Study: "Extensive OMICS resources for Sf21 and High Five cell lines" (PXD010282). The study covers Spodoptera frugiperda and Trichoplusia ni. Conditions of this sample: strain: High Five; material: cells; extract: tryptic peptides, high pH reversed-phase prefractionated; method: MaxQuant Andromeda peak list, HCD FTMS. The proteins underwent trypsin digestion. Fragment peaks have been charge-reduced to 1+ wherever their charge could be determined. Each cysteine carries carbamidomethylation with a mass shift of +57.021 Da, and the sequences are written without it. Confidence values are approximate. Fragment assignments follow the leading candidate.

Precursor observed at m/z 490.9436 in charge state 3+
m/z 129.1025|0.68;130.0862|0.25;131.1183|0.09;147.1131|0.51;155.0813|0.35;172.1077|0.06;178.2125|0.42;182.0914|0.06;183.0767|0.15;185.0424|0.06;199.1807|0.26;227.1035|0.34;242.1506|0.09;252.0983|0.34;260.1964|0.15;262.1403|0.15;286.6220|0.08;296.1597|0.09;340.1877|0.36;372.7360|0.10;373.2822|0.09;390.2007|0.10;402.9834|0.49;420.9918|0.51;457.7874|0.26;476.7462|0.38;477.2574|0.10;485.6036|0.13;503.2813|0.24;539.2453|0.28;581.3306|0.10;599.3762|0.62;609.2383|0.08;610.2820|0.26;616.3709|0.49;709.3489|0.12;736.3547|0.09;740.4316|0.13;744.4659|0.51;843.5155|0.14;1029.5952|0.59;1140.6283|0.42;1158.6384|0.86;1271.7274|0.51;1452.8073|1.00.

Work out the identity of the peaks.
147.1131 y1 | 262.1403 y2 | 390.2007 y3 | 503.2813 y4 | 616.3709 y5 | 744.4659 y6 | 372.7360 y6(2+) | 457.7874 y8(2+) | 1029.5952 y9 | 1158.6384 y10 | 1271.7274 y11 | 129.1025 y1-18 | 130.0862 y1-17 | 1140.6283 y10-18 | 182.0914 b2-18 | 183.0767 b2-17 | 296.1597 b3-17 | 539.2453 b5-18 | 610.2820 b6-18 | 709.3489 b7-18 | 172.1077 a2 | 242.1506 internal LQ

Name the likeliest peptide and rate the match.
QALEDAVKLLQDK
How sure: very high
Competing matches: none